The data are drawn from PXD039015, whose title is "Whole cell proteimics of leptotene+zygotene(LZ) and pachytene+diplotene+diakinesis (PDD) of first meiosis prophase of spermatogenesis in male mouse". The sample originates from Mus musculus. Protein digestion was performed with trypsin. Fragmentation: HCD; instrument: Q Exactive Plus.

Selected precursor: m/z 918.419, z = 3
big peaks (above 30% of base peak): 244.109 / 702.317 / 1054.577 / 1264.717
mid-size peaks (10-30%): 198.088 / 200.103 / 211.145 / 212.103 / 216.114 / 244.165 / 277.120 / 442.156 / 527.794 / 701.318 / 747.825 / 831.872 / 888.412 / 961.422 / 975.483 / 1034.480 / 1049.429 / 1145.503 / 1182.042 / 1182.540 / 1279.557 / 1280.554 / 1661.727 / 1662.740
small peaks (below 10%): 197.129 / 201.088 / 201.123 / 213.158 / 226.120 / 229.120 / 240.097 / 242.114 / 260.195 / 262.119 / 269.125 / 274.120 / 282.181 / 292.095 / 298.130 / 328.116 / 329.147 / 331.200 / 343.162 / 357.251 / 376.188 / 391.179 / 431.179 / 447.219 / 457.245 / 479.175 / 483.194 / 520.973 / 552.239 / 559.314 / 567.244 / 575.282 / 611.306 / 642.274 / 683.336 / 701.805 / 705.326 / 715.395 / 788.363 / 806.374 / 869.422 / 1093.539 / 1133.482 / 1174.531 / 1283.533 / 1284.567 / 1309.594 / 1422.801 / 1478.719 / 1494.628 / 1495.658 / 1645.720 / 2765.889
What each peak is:
702.317 y7
1049.429 y10
1283.533 y12
642.274 y12^2
1494.628 y14
747.825 y14^2
1662.740 y16
831.872 y16^2
888.412 y17^2
1182.042 y24^2
788.363 y24^3
244.109 b2
391.179 b3
1645.720 y16-NH3
701.318 b7-H2O
216.114 a2
242.114 int. PSG
282.181 int. ALP
329.147 int. PSGS
1182.540 y24^2 isotope
Peptide call: GWFPSGSSTALPAPNPHTMDPGSGNDR, 90%
Modifications: none; Formula: C118H173N35O40S; Calculated mass: 2752.2300 Da; Intensity explained: 39%